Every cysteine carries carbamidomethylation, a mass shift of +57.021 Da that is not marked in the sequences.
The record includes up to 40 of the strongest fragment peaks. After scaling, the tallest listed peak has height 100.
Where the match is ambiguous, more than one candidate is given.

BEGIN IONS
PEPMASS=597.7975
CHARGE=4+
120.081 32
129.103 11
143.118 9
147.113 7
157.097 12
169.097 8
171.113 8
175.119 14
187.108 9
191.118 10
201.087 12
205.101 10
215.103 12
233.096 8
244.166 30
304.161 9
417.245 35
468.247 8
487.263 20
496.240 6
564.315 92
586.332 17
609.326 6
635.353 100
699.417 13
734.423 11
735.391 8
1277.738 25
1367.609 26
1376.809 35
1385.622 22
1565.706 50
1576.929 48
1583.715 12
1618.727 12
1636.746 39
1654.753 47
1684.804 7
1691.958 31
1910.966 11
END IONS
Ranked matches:
  EAVQEMKDHMVSPTAVAFLER: 90%
Monoisotopic mass: 2387.1614 Da
Precursor error: -0.2 ppm
Explained intensity: 63%
Protein: Syntaxin-10 (STX10, O60499)
Taxon: Homo sapiens
Residues whose order the peaks leave open: E1-A2, V3-S12, P13-T14
Ion assignments: 175.119 [y1] | 304.161 [y2] | 417.245 [y3] | 564.315 [y4] | 635.353 [y5] | 734.423 [y6] | 201.087 [b2] | 1385.622 [b12] | 1583.715 [b14] | 1654.753 [b15] | 586.332 [y11-H2O++] | 1367.609 [b12-H2O] | 1565.706 [b14-H2O] | 1636.746 [b15-H2O] | 143.118 [internal-AV-CO] | 169.097 [internal-VS-H2O] | 171.113 [internal-AV] | 187.108 [internal-VS] | 120.081 [imm(F)]

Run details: Organism: Homo sapiens. Recorded for this sample: strain: HCT116; material: cells; treatment: DSP crosslinking; extract: immunoprecipitation, on-bead tryptic digest. The digesting enzyme was trypsin. MS instrument: Q Exactive Plus. Fragment m/z values are singly charged equivalents where a charge could be assigned, and as recorded otherwise.